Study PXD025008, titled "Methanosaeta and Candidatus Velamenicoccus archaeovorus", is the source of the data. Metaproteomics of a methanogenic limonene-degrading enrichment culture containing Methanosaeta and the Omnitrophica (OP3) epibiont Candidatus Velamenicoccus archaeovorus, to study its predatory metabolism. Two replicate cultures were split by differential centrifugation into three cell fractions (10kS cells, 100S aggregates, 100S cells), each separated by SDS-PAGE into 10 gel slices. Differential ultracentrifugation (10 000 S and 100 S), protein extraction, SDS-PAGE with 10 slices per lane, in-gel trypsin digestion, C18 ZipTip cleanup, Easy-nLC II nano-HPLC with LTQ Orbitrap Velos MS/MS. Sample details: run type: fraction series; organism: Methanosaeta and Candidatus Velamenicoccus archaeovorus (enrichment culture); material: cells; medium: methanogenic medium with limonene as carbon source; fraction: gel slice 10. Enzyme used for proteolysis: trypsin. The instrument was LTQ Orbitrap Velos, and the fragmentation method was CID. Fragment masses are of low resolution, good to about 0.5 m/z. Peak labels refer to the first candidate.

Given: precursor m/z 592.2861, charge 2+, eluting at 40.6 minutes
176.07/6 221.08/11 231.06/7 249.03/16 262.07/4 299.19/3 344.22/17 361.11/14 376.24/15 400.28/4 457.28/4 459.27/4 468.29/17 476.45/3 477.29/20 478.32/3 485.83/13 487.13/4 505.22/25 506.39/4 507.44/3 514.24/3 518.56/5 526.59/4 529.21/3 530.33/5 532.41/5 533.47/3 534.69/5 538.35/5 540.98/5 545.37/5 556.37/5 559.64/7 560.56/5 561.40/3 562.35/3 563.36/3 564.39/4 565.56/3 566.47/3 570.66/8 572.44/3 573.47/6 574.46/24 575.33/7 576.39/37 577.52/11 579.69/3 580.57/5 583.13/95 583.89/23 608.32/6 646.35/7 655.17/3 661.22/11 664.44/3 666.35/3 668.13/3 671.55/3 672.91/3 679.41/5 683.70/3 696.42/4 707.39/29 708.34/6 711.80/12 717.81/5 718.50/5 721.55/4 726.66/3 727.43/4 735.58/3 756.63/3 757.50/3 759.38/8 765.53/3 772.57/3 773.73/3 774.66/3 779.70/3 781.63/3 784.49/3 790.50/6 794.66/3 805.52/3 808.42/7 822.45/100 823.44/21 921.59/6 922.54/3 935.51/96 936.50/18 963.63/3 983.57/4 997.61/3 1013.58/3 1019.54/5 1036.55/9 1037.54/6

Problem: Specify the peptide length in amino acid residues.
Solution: The peptide is 10 residues long.

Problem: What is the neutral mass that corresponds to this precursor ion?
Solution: 1182.558 Da, where the mass equals 2 times (m/z − 1.00728).

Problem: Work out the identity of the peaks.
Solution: 376.24 = y3, 505.22 = y4, 576.39 = y5, 707.39 = y6, 822.45 = y7, 935.51 = y8, 468.29 = y8++, 1036.55 = y9, 249.03 = b2, 477.29 = b4, 608.32 = b5, 679.41 = b6, 808.42 = b7, 231.06 = b2-H2O, 344.22 = b3-H2O, 459.27 = b4-H2O, 221.08 = a2, 583.13 = prec-H2O++, 478.32 = b4 isotope, 506.39 = y4 isotope, 577.52 = y5 isotope, 708.34 = y6 isotope, 823.44 = y7 isotope, 936.50 = y8 isotope

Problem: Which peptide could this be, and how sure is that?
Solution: FTIDMAETQK, 0.99